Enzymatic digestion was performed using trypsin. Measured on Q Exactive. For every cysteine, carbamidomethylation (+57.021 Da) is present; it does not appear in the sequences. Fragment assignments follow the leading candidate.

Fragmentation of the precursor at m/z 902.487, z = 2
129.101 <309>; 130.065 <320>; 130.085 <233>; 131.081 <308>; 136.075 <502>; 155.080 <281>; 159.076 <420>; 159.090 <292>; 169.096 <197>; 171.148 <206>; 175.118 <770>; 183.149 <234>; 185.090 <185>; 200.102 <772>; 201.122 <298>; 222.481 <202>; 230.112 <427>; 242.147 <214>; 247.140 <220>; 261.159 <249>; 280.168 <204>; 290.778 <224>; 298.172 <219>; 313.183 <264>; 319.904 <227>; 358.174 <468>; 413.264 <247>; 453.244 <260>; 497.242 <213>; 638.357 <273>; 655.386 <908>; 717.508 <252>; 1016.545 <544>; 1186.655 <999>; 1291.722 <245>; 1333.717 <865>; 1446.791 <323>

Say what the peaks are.
a2: 131.08
b2: 159.08
y1: 175.12
int(AQ): 200.10
b3: 230.11
int(QL): 242.15
int(LF): 261.16
int(AQL): 313.18
b4: 358.17
b5-H2O: 453.24
y6-NH3: 638.36
y6: 655.39
y9: 1016.55
y11: 1186.66
y12: 1333.72
y13: 1446.79

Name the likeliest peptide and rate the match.
SAAQLFGLDFVPLQAAR
Estimated probability: 99%
Lower-ranked matches: n/a